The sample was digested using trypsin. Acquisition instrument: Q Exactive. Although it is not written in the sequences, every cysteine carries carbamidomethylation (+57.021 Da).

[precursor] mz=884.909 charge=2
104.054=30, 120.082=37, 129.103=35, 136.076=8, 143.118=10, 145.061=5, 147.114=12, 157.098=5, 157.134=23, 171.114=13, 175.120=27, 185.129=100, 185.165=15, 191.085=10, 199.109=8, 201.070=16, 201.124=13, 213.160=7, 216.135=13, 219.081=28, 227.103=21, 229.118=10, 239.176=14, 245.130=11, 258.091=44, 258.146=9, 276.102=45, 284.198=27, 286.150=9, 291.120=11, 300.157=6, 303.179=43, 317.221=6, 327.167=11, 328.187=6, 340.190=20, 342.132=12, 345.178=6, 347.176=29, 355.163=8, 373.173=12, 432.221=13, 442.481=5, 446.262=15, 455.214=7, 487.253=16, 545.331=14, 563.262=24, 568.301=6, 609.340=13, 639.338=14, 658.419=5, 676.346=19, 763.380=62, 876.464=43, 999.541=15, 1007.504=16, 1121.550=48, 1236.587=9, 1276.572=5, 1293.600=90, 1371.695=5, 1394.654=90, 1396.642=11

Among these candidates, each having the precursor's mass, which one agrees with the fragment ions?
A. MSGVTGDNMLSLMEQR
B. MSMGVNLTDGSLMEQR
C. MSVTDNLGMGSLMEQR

Choose A, MSGVTGDNMLSLMEQR.

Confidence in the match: 0.99
Ions assigned:
immonium M 104.054
int GV-CO 129.103
int SG 145.061
int GV 157.098
y1 175.120
a2 191.085
b2-H2O 201.070
int VT 201.124
b2 219.081
b3-H2O 258.091
int GVT 258.146
b3 276.102
y2-NH3 286.150
y2 303.179
int SGVT 345.178
int VTGD 373.173
y3 432.221
y4 563.262
y5 676.346
y6 763.380
y7 876.464
y8 1007.504
y9 1121.550
y10 1236.587
y11-NH3 1276.572
y11 1293.600
y12 1394.654
Likely also present: IAVLDSGLDPEIVEAVK (2+, m/z 884.49): y1 147.114, b2 185.129, b3 284.198, y3 317.221, y4 446.262, y5 545.331, y6 658.419, y9 999.541